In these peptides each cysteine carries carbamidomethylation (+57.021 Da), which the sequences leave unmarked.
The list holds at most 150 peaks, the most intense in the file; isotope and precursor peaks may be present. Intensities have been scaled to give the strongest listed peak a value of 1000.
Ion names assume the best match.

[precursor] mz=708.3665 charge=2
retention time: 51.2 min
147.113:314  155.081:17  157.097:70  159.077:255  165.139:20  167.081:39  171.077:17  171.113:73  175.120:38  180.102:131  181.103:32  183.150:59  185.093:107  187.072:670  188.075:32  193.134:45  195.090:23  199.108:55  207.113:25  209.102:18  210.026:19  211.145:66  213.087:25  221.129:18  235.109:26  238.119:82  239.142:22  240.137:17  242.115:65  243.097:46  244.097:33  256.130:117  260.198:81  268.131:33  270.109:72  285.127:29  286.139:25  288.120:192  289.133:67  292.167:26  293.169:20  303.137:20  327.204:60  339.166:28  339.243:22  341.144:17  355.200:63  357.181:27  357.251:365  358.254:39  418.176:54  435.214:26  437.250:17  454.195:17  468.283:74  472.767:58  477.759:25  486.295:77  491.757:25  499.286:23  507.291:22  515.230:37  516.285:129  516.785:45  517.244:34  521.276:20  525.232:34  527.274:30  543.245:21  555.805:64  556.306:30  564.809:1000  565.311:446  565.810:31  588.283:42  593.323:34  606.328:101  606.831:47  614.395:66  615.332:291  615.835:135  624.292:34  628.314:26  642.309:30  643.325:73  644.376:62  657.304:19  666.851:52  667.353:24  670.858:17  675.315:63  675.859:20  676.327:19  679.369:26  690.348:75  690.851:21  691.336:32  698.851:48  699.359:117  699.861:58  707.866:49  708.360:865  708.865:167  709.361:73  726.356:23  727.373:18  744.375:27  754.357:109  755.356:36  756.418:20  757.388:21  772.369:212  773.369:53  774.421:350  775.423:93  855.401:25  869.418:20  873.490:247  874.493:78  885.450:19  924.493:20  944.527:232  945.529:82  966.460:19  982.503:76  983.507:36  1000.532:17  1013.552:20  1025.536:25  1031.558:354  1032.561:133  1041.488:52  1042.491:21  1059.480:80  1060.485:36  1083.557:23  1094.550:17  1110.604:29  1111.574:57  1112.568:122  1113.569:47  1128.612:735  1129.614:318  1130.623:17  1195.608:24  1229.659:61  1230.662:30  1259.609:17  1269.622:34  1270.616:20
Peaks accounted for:
- y10^2, 564.809
- y10, 1128.612
- b2, 187.072
- y10^2 iso1, 565.311
- y3, 357.251
- y9, 1031.558
- y6, 774.421
- y10 iso1, 1129.614
- y1, 147.113
- y11^2, 615.332
- a2, 159.077
- y7, 873.490
- y8, 944.527
- b3, 288.120
- y11^2 iso1, 615.835
- y9 iso1, 1032.561
- y9^2, 516.285
- int PSA, 256.130
- precursor-H2O^2, 699.359
- int PS, 185.093
- y11-H2O^2, 606.328
- y6 iso1, 775.423
- int PSA-H2O, 238.119
- y8 iso1, 945.529
- y2, 260.198
- b10, 1059.480
- y7 iso1, 874.493
- y4, 486.295
- y4-H2O, 468.283
- int PSAVCK, 643.325
- int AV, 171.113
- b3-H2O, 270.109
- int PS-CO, 157.097
- int CK, 289.133
- y5, 614.395
- int PL, 211.145
- y10-H2O^2, 555.805
- int KEP, 355.200
- y11, 1229.659
- int PL-CO, 183.150
- y8^2, 472.767
- precursor-H2O^2 iso1, 699.861
- int TP, 199.108
- int CKE, 418.176
- y11-H2O^2 iso1, 606.831
- y9^2 iso1, 516.785
- y3 iso1, 358.254
- int PS-H2O, 167.081
- int CKEP, 515.230
- b10 iso1, 1060.485
- b12, 1269.622
- int VCKE, 517.244
- b6-H2O, 525.232
- int TPS-H2O, 268.131
- b2 iso1, 188.075
- y10^2 iso2, 565.810
- b7, 642.309
- y10-H2O^2 iso1, 556.306
- y11 iso1, 1230.662
- y10-H2O, 1110.604
- int TPS, 286.139
- b6, 543.245
- y6-NH3, 757.388
- b12 iso1, 1270.616
- y9-H2O, 1013.552
- y10 iso2, 1130.623
- b5-H2O, 454.195
- y7^2, 437.250
Proposed sequence: GETPSAVCKEPLK - 99%
Molecular formula: C60H102N16O21S | Theoretical neutral mass: 1414.7126 Da | Mass error: +4.1 ppm | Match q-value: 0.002 | Neutral mass: 1414.718 Da | Peptide ends: one end was not made by the enzyme

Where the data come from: Origin (species): Bombyx mori. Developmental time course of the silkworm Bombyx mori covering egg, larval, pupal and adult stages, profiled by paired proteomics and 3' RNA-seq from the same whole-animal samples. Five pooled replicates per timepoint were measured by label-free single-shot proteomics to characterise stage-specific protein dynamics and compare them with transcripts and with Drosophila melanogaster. The sample: material: whole animal; time: pupa, day 3 post-pupation; stage: pupa. Proteins were cut into peptides with trypsin. For these measurements the instrument was Orbitrap Exploris 480 and fragmentation was done by HCD.